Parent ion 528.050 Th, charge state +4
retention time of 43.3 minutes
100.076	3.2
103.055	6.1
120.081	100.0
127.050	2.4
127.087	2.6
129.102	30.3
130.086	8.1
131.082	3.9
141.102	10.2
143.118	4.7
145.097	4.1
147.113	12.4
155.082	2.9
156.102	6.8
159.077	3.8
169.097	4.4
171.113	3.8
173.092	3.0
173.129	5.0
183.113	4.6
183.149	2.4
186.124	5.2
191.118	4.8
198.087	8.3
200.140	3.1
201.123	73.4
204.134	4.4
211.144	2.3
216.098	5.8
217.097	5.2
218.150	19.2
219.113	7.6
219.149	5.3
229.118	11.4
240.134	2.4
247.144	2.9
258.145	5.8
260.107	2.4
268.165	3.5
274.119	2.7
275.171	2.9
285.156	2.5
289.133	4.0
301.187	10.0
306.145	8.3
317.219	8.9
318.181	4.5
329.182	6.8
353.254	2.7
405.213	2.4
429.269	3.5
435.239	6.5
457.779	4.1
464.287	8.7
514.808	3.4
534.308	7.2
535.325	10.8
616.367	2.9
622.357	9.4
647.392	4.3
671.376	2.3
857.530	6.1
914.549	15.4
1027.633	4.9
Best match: ATKEQLK[+57.0215]TVLGNFSAFVAK, probability 55%; or ATKE[+57.0215]QLKTVLGNFSAFVAK, probability 5%; or none of these, probability 40%
Fragment annotation for the first candidate:
* 120.081 = Imm-F
* 129.102 = y(1)-18
* 130.086 = y(1)-17
* 131.082 = int(SA-28)
* 143.118 = int(LG-28)
* 145.097 = a(2)
* 147.113 = y(1)
* 155.082 = b(2)-18
* 159.077 = int(SA)
* 171.113 = int(LG)
* 173.092 = b(2)
* 191.118 = int(AF-28)
* 200.140 = y(2)-18
* 201.123 = y(2)-17
* 218.150 = y(2)
* 219.113 = int(AF)
* 219.149 = int(FV-28)
* 240.134 = int(KE-18)
* 247.144 = int(FV)
* 258.145 = int(KE)
* 268.165 = y(5)^2+
* 285.156 = int(LGN)
* 301.187 = b(3)
* 306.145 = int(FSA)
* 317.219 = y(3)
* 318.181 = int(AFV)
* 405.213 = int(SAFV)
* 464.287 = y(4)
* 535.325 = y(5)
* 622.357 = y(6)
* 671.376 = b(6)

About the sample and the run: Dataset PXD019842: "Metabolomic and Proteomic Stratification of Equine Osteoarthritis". This sample is of Equus caballus origin. Digestion was done with trypsin. Data were collected on Q Exactive.